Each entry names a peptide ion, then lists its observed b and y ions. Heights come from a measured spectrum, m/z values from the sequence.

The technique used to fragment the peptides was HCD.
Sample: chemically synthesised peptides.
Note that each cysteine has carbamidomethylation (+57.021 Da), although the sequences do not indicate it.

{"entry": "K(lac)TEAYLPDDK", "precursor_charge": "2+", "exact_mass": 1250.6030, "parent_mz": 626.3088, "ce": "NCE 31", "ms2": [[147.113,31,"y1+"],[262.140,78,"y2+"],[294.155,3,"y5++"],[302.171,27,"b2+"],[377.167,15,"y3+"],[438.229,1,"b7++"],[474.219,100,"y4+"],[502.251,9,"b4+"],[587.304,21,"y5+"],[665.314,5,"b5+"],[750.367,21,"y6+"],[778.398,3,"b6+"],[821.404,17,"y7+"],[950.447,42,"y8+"],[1051.494,22,"y9+"]]}

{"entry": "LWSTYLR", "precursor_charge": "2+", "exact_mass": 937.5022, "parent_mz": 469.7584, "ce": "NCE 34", "ms2": [[175.119,34,"y1+"],[288.203,5,"y2+"],[300.171,7,"b2+"],[451.266,8,"y3+"],[552.314,11,"y4+"],[639.346,100,"y5+"],[825.425,25,"y6+"]]}

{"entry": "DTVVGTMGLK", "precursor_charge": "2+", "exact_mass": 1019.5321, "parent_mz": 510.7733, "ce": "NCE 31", "ms2": [[147.113,45,"y1+"],[217.082,37,"b2+"],[260.197,35,"y2+"],[316.150,23,"b3+"],[317.218,21,"y3+"],[353.202,7,"y7++"],[415.219,3,"b4+"],[448.259,8,"y4+"],[472.240,1,"b5+"],[549.307,6,"y5+"],[606.328,94,"y6+"],[704.328,1,"b7+"],[705.396,100,"y7+"],[804.465,37,"y8+"]]}

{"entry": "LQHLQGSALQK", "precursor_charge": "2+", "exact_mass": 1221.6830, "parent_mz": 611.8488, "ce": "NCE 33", "ms2": [[147.113,39,"y1+"],[242.150,24,"b2+"],[275.171,15,"y2+"],[379.209,63,"b3+"],[388.255,8,"y3+"],[491.277,86,"y9++"],[492.293,24,"b4+"],[603.346,100,"y6+"],[620.352,7,"b5+"],[731.405,33,"y7+"],[764.405,6,"b7+"],[835.442,32,"b8+"],[844.489,43,"y8+"],[948.526,76,"b9+"],[981.548,43,"y9+"]]}

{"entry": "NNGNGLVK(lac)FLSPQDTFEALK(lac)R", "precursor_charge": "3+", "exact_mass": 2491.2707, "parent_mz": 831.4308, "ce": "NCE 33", "ms2": [[175.119,37,"y1+"],[229.093,11,"b2+"],[286.115,4,"b3+"],[375.235,15,"y2+"],[435.227,10,"b8++"],[457.179,6,"b5+"],[488.319,17,"y3+"],[559.356,47,"y4+"],[565.304,4,"b10++"],[570.263,6,"b6+"],[638.830,45,"y10++"],[669.331,10,"b7+"],[682.346,3,"y11++"],[688.399,52,"y5+"],[835.467,42,"y6+"],[869.448,11,"b8+"],[912.481,4,"y14++"],[936.515,50,"y7+"],[1016.516,5,"b9+"],[1051.542,72,"y8+"],[1179.600,26,"y9+"],[1276.653,100,"y10+"],[1363.685,49,"y11+"],[1476.769,9,"y12+"],[1623.838,5,"y13+"]]}

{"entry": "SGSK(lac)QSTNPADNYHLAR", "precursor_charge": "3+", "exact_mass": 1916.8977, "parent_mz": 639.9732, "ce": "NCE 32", "ms2": [[145.061,26,"b2+"],[175.119,44,"y1+"],[232.093,15,"b3+"],[246.156,22,"y2+"],[248.653,4,"y4++"],[324.153,3,"b6++"],[330.185,6,"y5++"],[359.240,24,"y3+"],[432.209,23,"b4+"],[444.720,5,"y7++"],[496.299,22,"y4+"],[528.765,100,"y9++"],[560.267,5,"b5+"],[573.257,3,"b11++"],[585.786,35,"y10++"],[636.310,15,"y11++"],[647.299,3,"b6+"],[659.362,6,"y5+"],[679.826,10,"y12++"],[743.855,15,"y13++"],[773.405,57,"y6+"],[862.390,11,"b8+"],[887.429,2,"y15++"],[888.432,59,"y7+"],[959.469,22,"y8+"],[1030.480,3,"b10+"],[1056.522,88,"y9+"],[1145.507,1,"b11+"],[1170.565,2,"y10+"],[1271.613,5,"y11+"]]}

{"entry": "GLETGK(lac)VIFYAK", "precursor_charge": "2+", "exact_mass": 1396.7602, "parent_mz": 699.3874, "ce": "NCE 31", "ms2": [[147.113,56,"y1+"],[171.113,100,"b2+"],[218.150,36,"y2+"],[300.155,31,"b3+"],[379.208,3,"b7++"],[381.213,25,"y3+"],[499.289,7,"y8++"],[528.282,24,"y4+"],[641.366,18,"y5+"],[740.434,27,"y6+"],[757.409,5,"b7+"],[940.550,10,"y7+"],[997.572,22,"y8+"],[1098.619,40,"y9+"]]}

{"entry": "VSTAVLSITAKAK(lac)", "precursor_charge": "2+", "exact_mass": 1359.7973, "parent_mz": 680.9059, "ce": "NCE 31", "ms2": [[187.108,21,"b2+"],[219.134,44,"y1+"],[288.155,13,"b3+"],[290.171,14,"y2+"],[359.193,54,"b4+"],[418.266,32,"y3+"],[458.261,26,"b5+"],[489.303,27,"y4+"],[571.345,3,"b6+"],[590.351,33,"y5+"],[658.377,2,"b7+"],[703.435,32,"y6+"],[790.467,82,"y7+"],[872.509,1,"b9+"],[903.551,100,"y8+"],[1002.619,43,"y9+"],[1073.656,15,"y10+"],[1174.704,8,"y11+"],[1261.736,3,"y12+"]]}

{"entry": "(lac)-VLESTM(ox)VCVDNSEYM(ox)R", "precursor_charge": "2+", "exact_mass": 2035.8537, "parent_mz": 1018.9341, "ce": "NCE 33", "ms2": [[175.119,100,"y1+"],[285.181,75,"b2+"],[414.223,56,"b3+"],[485.218,11,"y3+"],[501.255,16,"b4+"],[815.335,17,"y6+"],[930.362,43,"y7+"],[1029.431,22,"y8+"]]}

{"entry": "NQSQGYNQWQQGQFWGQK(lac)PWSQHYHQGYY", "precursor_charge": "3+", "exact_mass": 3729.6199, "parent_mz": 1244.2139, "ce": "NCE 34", "ms2": [[243.109,91,"b2+"],[330.141,16,"b3+"],[667.283,37,"y5+"],[733.318,41,"y11++"],[830.347,21,"y6+"],[967.406,26,"y7+"],[1182.496,50,"y9+"],[1465.628,100,"y11+"]]}